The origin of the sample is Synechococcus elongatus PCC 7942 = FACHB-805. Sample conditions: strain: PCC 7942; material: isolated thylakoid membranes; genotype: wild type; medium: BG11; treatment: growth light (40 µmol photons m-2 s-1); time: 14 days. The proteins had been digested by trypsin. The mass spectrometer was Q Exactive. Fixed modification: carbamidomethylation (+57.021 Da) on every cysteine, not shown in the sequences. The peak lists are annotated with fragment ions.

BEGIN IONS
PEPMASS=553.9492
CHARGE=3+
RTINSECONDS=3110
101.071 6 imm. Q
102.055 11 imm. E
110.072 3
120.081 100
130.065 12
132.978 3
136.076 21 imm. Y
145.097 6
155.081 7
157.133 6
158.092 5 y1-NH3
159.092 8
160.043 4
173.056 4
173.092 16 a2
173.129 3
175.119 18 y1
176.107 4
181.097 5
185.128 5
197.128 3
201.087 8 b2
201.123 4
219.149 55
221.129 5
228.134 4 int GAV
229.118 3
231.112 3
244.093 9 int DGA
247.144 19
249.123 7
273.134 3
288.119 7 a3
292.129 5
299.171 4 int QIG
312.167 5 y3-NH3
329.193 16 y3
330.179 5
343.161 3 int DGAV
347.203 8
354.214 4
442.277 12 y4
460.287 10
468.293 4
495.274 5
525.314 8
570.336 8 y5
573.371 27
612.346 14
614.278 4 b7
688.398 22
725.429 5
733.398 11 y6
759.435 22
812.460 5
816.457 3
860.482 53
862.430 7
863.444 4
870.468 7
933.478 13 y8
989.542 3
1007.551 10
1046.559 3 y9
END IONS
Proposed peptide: AEDGAVAIAEYQIGPR, 0.99
Molecular formula: C72H114N20O25
Precursor error: -0.4 ppm
Bond coverage: 8 of 15
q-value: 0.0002
Source protein: N-acetylmuramic acid 6-phosphate etherase (murQ, O33701)
Taxon: Synechococcus elongatus
Order taken from the database: A1-E2, D3-A7, A9-E10, G14-P15